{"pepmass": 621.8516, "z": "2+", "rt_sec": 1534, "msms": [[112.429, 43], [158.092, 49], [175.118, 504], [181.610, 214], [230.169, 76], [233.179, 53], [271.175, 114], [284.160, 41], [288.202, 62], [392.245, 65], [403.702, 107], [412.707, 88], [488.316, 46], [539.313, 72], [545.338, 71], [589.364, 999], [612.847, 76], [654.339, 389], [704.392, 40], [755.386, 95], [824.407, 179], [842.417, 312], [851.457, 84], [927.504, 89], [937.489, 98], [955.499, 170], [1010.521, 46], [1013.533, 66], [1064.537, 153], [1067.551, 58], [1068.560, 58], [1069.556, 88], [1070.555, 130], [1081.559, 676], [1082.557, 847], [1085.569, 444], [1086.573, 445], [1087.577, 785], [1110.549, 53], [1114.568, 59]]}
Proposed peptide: [TMTpro]-SFDTSLIR - confident
Theoretical neutral mass: 1241.6940 Da | Matched intensity: 43% | From protein: Renin receptor (ATP6AP2, O75787) | Protein's organism: Homo sapiens
Fragment matches:
158.092 → y1-NH3
175.118 → y1
271.175 → y2-NH3
288.202 → y2
392.245 → b1
488.316 → y4
539.313 → b2
589.364 → y5
612.847 → prec-H2O++
654.339 → b3
704.392 → y6
755.386 → b4
824.407 → b5-H2O
842.417 → b5
851.457 → y7
927.504 → a6
937.489 → b6-H2O
955.499 → b6

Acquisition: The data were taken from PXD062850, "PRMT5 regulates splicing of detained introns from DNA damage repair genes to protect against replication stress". Organism of origin: Homo sapiens. Recorded for this sample: material: Merkel cell carcinoma cells. Proteins were subjected to digestion with trypsin. For these measurements the instrument was Orbitrap Eclipse and fragmentation was done by HCD.